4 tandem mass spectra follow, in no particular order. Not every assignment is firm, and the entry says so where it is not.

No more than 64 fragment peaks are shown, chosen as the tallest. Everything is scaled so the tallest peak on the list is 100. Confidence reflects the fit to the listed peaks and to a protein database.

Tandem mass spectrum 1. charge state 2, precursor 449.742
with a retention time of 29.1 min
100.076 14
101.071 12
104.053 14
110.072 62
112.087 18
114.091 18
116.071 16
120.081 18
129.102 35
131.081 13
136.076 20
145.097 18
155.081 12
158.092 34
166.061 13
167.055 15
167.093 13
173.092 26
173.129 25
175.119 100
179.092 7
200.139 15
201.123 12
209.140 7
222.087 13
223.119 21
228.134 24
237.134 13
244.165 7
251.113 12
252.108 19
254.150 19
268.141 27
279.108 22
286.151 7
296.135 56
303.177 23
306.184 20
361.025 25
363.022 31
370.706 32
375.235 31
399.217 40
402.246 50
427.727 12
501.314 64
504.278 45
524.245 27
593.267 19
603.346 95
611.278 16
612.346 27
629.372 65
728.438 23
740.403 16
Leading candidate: [Carbamidomethyl]-THVESLR
Confidence: 0.50
Competing matches: TH[Carbamidomethyl]VESLR, probability 0.30
Too few site-determining ions to place the modification firmly.
Assigned peaks, taking the likeliest candidate:
| m/z | ion |
|---|---|
| 175.119 | y1 |
| 375.235 | y3 |
| 504.278 | y4 |
| 603.346 | y5 |
| 740.403 | y6 |
| 370.706 | y6^2+ |
| 296.135 | b2 |
| 524.245 | b4 |
| 611.278 | b5 |
| 158.092 | y1-NH3 |
| 593.267 | b5-H2O |
| 131.081 | a1 |
| 268.141 | a2 |
| 110.072 | immonium H |
| 112.087 | immonium R-NH3 |

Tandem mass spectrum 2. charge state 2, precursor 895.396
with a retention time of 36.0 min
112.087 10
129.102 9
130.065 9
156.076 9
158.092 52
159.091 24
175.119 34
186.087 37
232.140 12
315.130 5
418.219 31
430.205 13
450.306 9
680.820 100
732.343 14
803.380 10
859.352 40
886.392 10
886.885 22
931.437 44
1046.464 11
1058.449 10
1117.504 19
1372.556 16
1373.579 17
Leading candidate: [Carbamidomethyl]-GAEDSRADQAANEWGR
Confidence: 0.70
Competing matches: none
Assigned peaks:
| m/z | ion |
|---|---|
| 175.119 | y1 |
| 232.140 | y2 |
| 418.219 | y3 |
| 732.343 | y6 |
| 803.380 | y7 |
| 931.437 | y8 |
| 1046.464 | y9 |
| 1117.504 | y10 |
| 680.820 | y12^2+ |
| 186.087 | b2 |
| 315.130 | b3 |
| 859.352 | b8 |
| 1058.449 | b10 |
| 158.092 | a2 |
| 886.392 | parent-H2O^2+ |
| 886.885 | parent-NH3^2+ |
| 430.205 | int. DSRA |
| 112.087 | immonium R-NH3 |
| 159.091 | immonium W |

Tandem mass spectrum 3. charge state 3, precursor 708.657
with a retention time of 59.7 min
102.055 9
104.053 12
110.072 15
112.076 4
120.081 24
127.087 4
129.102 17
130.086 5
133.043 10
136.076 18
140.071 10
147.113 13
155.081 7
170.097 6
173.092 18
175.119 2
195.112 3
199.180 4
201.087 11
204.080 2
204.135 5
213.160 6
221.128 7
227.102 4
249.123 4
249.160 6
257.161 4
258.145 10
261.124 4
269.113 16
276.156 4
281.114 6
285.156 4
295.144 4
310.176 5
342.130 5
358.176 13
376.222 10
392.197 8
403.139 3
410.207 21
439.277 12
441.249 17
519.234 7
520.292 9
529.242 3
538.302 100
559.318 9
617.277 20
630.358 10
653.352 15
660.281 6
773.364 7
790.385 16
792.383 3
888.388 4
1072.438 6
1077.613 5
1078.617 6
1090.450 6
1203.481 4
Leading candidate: LYDHMIDDSMIC[Carbamidomethyl]AGNLQK
Confidence: 0.99
Competing matches: none
Bond coverage: 9 of 17
Source protein: Factor VII-activating protease (HABP2, A0A5F5PJC3)
Organism: Equus caballus
Assigned peaks:
| m/z | ion |
|---|---|
| 147.113 | y1 |
| 559.318 | y5 |
| 630.358 | y6 |
| 790.385 | y7 |
| 529.242 | b4 |
| 660.281 | b5 |
| 773.364 | b6 |
| 888.388 | b7 |
| 1090.450 | b9 |
| 129.102 | y1-H2O |
| 130.086 | y1-NH3 |
| 257.161 | y2-H2O |
| 258.145 | y2-NH3 |
| 1072.438 | b9-H2O |
| 1203.481 | b10-H2O |
| 249.160 | a2 |
| 285.156 | int. GNL |
| 403.139 | int. C[Carbamidomethyl]AGN |
| 104.053 | immonium M |
| 110.072 | immonium H |
| 133.043 | immonium C(cam) |
| 136.076 | immonium Y |

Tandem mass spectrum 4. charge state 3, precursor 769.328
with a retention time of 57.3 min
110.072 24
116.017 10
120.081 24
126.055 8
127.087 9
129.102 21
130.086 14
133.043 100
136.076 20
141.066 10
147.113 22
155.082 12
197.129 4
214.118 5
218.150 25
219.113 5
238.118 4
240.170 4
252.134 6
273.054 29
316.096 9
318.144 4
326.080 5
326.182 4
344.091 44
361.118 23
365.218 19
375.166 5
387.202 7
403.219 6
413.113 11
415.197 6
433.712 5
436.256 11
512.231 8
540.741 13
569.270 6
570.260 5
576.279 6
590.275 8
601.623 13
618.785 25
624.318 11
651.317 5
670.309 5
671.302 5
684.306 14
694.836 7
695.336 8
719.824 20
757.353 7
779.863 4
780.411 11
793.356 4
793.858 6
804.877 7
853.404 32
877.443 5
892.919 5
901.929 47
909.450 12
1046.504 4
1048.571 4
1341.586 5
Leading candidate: C[Pyro-carbamidomethyl]EAC[Carbamidomethyl]PPGYSGPTHEGVGMAFAK
Confidence: 0.75
Competing matches: none
Assigned peaks:
| m/z | ion |
|---|---|
| 147.113 | y1 |
| 218.150 | y2 |
| 365.218 | y3 |
| 436.256 | y4 |
| 624.318 | y6 |
| 780.411 | y8 |
| 909.450 | y9 |
| 1046.504 | y10 |
| 651.317 | y13^2+ |
| 694.836 | y14^2+ |
| 804.877 | y16^2+ |
| 853.404 | y17^2+ |
| 901.929 | y18^2+ |
| 273.054 | b2 |
| 344.091 | b3 |
| 129.102 | y1-H2O |
| 130.086 | y1-NH3 |
| 892.919 | y18-H2O^2+ |
| 326.080 | b3-H2O |
| 116.017 | a1 |
| 316.096 | a3 |
| 127.087 | int. PG-CO |
| 155.082 | int. PG |
| 214.118 | int. GVG |
| 219.113 | int. AF |
| 252.134 | int. PPG |
| 318.144 | int. PGY |
| 361.118 | int. EAC[Carbamidomethyl] |
| 415.197 | int. PPGY |
| 110.072 | immonium H |
| 120.081 | immonium F |
| 133.043 | immonium C(cam) |
| 136.076 | immonium Y |
| 695.336 | y14^2+ iso1 |

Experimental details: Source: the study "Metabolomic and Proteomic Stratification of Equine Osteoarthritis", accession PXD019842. Sample source (organism): Equus caballus. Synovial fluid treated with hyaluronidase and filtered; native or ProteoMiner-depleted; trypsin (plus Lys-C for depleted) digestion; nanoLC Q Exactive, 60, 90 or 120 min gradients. Digestion was done with trypsin. Tandem mass spectra were obtained on Q Exactive.